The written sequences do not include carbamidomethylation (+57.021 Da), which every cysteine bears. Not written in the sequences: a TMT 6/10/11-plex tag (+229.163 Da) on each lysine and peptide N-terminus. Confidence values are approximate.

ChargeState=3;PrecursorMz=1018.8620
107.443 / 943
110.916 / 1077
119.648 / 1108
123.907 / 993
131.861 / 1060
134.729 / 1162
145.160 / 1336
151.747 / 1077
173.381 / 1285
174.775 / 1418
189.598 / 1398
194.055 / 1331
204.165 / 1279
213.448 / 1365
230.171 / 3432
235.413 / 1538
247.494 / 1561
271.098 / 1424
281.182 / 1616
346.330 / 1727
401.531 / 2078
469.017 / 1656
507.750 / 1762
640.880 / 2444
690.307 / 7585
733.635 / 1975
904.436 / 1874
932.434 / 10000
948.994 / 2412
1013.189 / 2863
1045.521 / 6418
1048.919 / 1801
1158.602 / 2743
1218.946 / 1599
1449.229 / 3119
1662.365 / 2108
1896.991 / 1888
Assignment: GQCDLELINVCNENSLFKSLSR
How sure: weak
Marked peaks: 640.880 [y9^2]; 1896.991 [y14]; 948.994 [y14^2]; 690.307 [b4]; 932.434 [b6]; 1045.521 [b7]; 1158.602 [b8]; 904.436 [a6]; 1013.189 [prec-NH3^3]; 230.171 [whole tag]

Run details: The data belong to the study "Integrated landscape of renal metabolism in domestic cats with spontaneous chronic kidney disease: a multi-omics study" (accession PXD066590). The sample originates from Felis catus. Sample details: material: kidney medulla. The digest was prepared with trypsin. Data were collected on Orbitrap Fusion Lumos.